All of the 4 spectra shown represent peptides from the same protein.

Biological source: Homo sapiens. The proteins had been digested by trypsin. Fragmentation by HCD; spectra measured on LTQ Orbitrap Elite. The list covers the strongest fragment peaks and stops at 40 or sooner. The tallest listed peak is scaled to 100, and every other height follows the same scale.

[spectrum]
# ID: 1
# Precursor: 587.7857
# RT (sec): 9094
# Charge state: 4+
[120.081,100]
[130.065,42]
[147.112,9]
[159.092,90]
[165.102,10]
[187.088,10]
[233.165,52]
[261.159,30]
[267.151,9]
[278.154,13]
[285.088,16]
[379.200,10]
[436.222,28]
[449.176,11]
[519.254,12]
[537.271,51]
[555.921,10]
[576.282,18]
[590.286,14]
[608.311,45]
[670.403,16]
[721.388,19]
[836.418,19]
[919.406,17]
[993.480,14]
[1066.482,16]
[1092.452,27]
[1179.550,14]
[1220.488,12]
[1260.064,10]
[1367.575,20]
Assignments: [(147.112, "y1 +K"), (278.154, "y2 +M"), (379.200, "y3 +T"), (436.222, "y4 +G"), (537.271, "y5 +T"), (608.311, "y6 +A"), (721.388, "y7 +L"), (836.418, "y8 +D"), (261.159, "b2 +LF"), (993.480, "b8"), (1179.550, "b9 +W"), (590.286, "b9(2+)"), (519.254, "b4-NH3"), (576.282, "b5-NH3"), (233.165, "a2"), (120.081, "immonium F"), (159.092, "immonium W")]
Candidates: {"LFFQGDREWFWDLATGTMK": "firm"}

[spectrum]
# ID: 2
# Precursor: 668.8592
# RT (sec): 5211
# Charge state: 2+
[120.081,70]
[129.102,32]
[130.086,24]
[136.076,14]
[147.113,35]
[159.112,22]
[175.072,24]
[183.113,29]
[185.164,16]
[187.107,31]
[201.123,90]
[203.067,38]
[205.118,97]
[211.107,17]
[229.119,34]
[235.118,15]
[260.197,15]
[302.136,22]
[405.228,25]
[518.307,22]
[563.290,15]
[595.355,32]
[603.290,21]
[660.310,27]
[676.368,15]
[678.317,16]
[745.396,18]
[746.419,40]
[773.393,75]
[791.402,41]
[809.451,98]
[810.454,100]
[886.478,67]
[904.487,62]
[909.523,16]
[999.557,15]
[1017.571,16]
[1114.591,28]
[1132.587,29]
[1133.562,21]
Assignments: [(205.118, "y2 +SV"), (229.119, "b2 +EV"), (678.317, "b7"), (791.402, "b8 +I"), (904.487, "b9 +I"), (1017.571, "b10 +L"), (1132.587, "b11 +D"), (187.107, "y2-H2O"), (302.136, "y3-H2O"), (211.107, "b2-H2O"), (603.290, "b6-H2O"), (660.310, "b7-H2O"), (773.393, "b8-H2O"), (886.478, "b9-H2O"), (999.557, "b10-H2O"), (1114.591, "b11-H2O"), (201.123, "a2"), (175.072, "internal DS-CO"), (203.067, "internal DS"), (235.118, "internal PH"), (518.307, "internal PHGII")]
Candidates: {"EVGTPHGIILDSV": "firm"}

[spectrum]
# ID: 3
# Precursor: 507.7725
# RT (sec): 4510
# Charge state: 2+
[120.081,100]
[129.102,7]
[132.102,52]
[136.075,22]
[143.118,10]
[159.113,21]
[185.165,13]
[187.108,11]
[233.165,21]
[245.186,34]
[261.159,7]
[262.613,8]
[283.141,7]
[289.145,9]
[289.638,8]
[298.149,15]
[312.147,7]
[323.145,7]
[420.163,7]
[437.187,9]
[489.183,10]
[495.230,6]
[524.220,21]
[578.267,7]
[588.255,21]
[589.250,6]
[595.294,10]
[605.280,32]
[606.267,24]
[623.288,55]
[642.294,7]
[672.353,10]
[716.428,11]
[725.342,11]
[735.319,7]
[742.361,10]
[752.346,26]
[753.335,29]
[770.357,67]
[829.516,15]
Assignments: [(132.102, "y1 +I"), (245.186, "y2 +L"), (323.145, "b3 +QGH"), (437.187, "b4 +N"), (524.220, "b5 +S"), (262.613, "b5(2+)"), (623.288, "b6 +V"), (312.147, "b6(2+)"), (770.357, "b7 +F"), (420.163, "b4-NH3"), (605.280, "b6-H2O"), (606.267, "b6-NH3"), (752.346, "b7-H2O"), (753.335, "b7-NH3"), (595.294, "a6"), (742.361, "a7"), (159.113, "internal SV-CO"), (187.108, "internal SV"), (233.165, "internal FL-CO"), (261.159, "internal FL"), (120.081, "immonium F")]
Candidates: {"QGHNSVFLI": "firm"}

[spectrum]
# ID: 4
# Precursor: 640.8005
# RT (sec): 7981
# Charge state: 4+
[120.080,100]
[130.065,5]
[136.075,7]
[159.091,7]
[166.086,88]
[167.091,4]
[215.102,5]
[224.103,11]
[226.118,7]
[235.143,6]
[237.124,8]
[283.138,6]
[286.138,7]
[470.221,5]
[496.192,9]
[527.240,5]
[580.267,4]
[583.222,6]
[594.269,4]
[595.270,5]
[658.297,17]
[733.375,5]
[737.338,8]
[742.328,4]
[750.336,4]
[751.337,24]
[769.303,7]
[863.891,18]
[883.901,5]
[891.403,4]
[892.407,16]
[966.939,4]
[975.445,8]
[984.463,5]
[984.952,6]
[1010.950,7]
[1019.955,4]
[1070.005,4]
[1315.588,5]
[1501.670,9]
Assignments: [(166.086, "y1 +F"), (237.124, "y2 +A"), (496.192, "b4"), (583.222, "b5 +S"), (769.303, "b6 +W"), (594.269, "b10(2+)"), (1315.588, "b11 +Q"), (658.297, "b11(2+)"), (1501.670, "b12 +W"), (751.337, "b12(2+)"), (863.891, "b14(2+) +PQ"), (892.407, "b15(2+) +G"), (595.270, "b15(3+)"), (1019.955, "b18(2+) +PSA"), (742.328, "b12-H2O(2+)"), (975.445, "b17-H2O(2+)"), (1010.950, "b18-H2O(2+)"), (215.102, "internal VD"), (226.118, "internal PQ"), (283.138, "internal PQG"), (286.138, "internal AVD"), (470.221, "internal PSAVD"), (733.375, "internal PIAHQW"), (120.080, "immonium F"), (159.091, "immonium W"), (167.091, "y1 13C")]
Candidates: {"DGWHSWPIAHQWPQGPSAVDAAF": "firm"}

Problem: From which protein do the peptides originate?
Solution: Hemopexin (HPX, P02790).

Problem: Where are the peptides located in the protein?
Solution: QGHNSVFLI (103-111), LFFQGDREWFWDLATGTMK (160-178), DGWHSWPIAHQWPQGPSAVDAAF (290-312), EVGTPHGIILDSV (348-360).

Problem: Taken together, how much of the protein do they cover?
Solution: 64 of 462 residues; coverage 14%.